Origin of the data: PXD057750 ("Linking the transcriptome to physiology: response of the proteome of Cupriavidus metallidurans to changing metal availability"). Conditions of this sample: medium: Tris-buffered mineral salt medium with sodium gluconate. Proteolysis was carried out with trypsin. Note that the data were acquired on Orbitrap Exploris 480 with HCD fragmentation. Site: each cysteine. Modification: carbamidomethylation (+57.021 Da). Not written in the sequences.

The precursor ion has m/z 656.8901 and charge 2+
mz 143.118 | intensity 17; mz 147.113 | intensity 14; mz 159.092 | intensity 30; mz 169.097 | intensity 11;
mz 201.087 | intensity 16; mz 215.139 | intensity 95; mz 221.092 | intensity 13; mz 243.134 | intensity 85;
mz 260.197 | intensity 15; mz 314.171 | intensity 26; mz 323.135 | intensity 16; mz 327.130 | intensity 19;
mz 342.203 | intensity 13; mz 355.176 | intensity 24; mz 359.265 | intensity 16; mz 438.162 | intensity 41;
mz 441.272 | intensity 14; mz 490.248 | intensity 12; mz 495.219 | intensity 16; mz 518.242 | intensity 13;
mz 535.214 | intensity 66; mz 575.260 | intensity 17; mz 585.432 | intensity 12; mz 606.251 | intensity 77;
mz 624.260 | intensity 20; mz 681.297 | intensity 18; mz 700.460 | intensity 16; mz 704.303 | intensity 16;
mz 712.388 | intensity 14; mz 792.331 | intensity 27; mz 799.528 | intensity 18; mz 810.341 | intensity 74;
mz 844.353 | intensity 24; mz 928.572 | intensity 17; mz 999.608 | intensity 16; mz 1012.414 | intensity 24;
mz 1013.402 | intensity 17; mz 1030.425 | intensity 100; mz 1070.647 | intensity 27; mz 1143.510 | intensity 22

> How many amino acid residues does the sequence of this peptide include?
Residues: 12.

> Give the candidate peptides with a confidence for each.
LEAAEVDLLVLK
Posterior probability: 99%

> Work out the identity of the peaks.
147.113 y(1) +K | 260.197 y(2) +L | 359.265 y(3) +V | 585.432 y(5) +LL | 700.460 y(6) +D | 799.528 y(7) +V | 928.572 y(8) +E | 999.608 y(9) +A | 1070.647 y(10) +A | 243.134 b(2) +LE | 314.171 b(3) +A | 215.139 a(2) | 342.203 int. DLL | 441.272 int. VDLL

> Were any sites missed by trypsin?
It has none.

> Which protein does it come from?
Large ribosomal subunit protein uL15 (rplO, Q1LI56), residues 85 to 96.